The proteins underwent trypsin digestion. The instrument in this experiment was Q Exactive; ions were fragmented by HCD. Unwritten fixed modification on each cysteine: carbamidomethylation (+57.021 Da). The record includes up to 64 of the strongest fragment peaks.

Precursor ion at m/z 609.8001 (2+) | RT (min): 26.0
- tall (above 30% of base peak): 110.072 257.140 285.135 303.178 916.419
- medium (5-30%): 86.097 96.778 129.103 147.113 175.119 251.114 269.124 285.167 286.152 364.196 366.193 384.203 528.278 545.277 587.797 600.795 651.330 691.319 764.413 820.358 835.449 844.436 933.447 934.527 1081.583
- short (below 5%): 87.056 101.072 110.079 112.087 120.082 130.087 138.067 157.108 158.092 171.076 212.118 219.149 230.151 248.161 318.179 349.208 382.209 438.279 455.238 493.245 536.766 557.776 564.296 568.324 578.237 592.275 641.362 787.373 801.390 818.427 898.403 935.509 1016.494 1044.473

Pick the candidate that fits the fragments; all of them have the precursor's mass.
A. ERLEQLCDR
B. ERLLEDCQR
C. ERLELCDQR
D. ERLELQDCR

Answer: C
Looking at matched b and y ions, we get 8 for A, 10 for B, 13 for C and 10 for D.

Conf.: 99%
Peak assignments:
86.097	immonium L/I
101.072	immonium Q
112.087	immonium R-NH3
157.108	y1-H2O
158.092	y1-NH3
175.119	y1
269.124	b2-NH3
285.167	y2-H2O
286.152	b2
303.178	y2
382.209	b3-NH3
528.278	b4
536.766	y8-NH3(2+)
545.277	y8(2+)
578.237	y4
600.795	precursor-H2O(2+)
641.362	b5
691.319	y5
801.390	b6
820.358	y6
898.403	b7-H2O
916.419	b7
933.447	y7
1044.473	b8